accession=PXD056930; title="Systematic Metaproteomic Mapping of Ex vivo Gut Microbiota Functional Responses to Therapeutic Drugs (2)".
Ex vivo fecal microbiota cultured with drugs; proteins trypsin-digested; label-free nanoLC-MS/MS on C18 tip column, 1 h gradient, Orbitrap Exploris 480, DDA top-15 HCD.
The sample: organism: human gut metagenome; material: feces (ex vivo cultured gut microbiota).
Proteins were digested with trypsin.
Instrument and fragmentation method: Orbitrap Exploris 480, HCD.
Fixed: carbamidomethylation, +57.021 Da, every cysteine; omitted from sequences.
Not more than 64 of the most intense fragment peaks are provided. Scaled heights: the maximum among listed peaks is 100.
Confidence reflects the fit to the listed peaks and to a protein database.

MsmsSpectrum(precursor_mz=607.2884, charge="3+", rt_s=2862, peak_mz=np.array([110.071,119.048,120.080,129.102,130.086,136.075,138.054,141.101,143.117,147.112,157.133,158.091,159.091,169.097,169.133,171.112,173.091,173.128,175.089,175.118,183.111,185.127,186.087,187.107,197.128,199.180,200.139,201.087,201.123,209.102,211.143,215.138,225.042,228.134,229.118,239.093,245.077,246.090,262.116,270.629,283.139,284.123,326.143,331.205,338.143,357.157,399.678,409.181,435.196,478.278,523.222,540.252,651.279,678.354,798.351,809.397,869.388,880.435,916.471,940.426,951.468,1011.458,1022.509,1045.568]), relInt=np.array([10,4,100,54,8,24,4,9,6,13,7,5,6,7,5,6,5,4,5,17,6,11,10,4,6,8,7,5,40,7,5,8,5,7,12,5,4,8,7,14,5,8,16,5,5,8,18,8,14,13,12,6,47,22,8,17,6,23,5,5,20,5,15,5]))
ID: HAEANQFAAAMAEFGVR 99%
Monoisotopic mass: 1818.8472 Da
Precursor mass error: -2.1 ppm
Backbone bonds with an ion: 13 of 16
Observed mass: 1818.843 Da
Annotation:
175.118  y_1
331.205  y_3
478.278  y_4
678.354  y_6
809.397  y_7
880.435  y_8
951.468  y_9
1022.509  y_10
209.102  b_2
338.143  b_3
409.181  b_4
523.222  b_5
262.116  b_5^2
651.279  b_6
326.143  b_6^2
798.351  b_7
399.678  b_7^2
869.388  b_8
435.196  b_8^2
940.426  b_9
1011.458  b_10
158.091  y_1-NH3
173.091  int(AE-CO)
186.087  int(AN)
201.087  int(AE)
110.071  Imm-H
120.080  Imm-F